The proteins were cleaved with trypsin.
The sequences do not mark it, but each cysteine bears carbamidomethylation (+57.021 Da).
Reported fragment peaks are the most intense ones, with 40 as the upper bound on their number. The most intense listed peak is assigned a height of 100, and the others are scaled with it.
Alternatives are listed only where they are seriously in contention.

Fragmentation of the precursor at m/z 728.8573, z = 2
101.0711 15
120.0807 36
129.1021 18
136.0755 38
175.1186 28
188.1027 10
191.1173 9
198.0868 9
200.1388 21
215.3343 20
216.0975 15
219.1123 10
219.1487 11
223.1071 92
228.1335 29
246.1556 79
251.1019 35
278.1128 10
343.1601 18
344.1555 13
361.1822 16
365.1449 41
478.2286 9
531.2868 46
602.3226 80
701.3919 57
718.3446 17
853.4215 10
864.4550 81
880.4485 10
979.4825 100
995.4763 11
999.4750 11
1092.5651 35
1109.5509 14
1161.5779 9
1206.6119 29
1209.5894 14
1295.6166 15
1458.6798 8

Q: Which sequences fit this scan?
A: SYNLDYVAGIDAR [99%]

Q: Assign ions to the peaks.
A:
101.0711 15 unassigned
120.0807 36 unassigned
129.1021 18 unassigned
136.0755 38 immonium Y
175.1186 28 y1
188.1027 10 unassigned
191.1173 9 unassigned
198.0868 9 unassigned
200.1388 21 int(NL-CO)
215.3343 20 unassigned
216.0975 15 unassigned
219.1123 10 unassigned
219.1487 11 unassigned
223.1071 92 a2
228.1335 29 int(NL)
246.1556 79 y2
251.1019 35 b2
278.1128 10 int(YN)
343.1601 18 int(NLD)
344.1555 13 y3-NH3
361.1822 16 y3
365.1449 41 b3
478.2286 9 b4
531.2868 46 y5
602.3226 80 y6
701.3919 57 y7
718.3446 17 unassigned
853.4215 10 unassigned
864.4550 81 y8
880.4485 10 unassigned
979.4825 100 y9
995.4763 11 unassigned
999.4750 11 unassigned
1092.5651 35 y10
1109.5509 14 unassigned
1161.5779 9 unassigned
1206.6119 29 y11
1209.5894 14 unassigned
1295.6166 15 unassigned
1458.6798 8 unassigned

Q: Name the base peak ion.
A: m/z 979.4825 represents y9, namely the last 9 residues (DYVAGIDAR), charge 1+.